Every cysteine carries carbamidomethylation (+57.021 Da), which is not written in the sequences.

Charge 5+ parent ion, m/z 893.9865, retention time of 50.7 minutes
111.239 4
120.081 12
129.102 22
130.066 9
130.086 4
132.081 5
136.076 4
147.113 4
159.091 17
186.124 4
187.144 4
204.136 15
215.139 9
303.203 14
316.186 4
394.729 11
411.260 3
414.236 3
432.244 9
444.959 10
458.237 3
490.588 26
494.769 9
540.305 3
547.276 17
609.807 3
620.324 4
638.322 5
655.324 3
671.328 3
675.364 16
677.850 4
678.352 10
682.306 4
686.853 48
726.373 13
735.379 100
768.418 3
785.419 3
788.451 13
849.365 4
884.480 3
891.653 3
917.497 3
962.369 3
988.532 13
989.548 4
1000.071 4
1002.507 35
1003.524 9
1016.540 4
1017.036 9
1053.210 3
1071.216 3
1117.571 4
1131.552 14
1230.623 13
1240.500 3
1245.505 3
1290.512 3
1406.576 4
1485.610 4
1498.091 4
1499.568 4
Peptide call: [Carbamyl]-RCQPGMFCAAWALECTHCELLSDCPPGTEAELKDEVGK
Est. probability: 90%
Formula: C186H289N53O63S6 | Error: -9.0 ppm | Bonds covered: 14 of 37 | Protein: Tumor necrosis factor receptor superfamily member 3 (LTBR, P36941) | Observed mass: 4464.896 Da | Order not shown by the fragments: R1-C24
Interpreted peaks: 120.081: immonium F, 129.102: y(1)-H2O, 130.086: y(1)-NH3, 147.113: y(1), 159.091: immonium W, 186.124: y(2)-H2O, 204.136: y(2), 303.203: y(3), 394.729: y(7)++, 414.236: y(4)-H2O, 432.244: y(4), 458.237: y(13)+++, 490.588: y(14)+++, 494.769: y(9)++, 547.276: y(5), 609.807: y(11)++, 638.322: y(12)++, 675.364: y(6), 677.850: y(13)-H2O++, 686.853: y(13)++, 726.373: y(14)-H2O++, 735.379: y(14)++, 788.451: y(7), 917.497: y(8), 988.532: y(9), 1117.571: y(10)

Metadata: Taxon: Homo sapiens. Method used for fragmentation: HCD.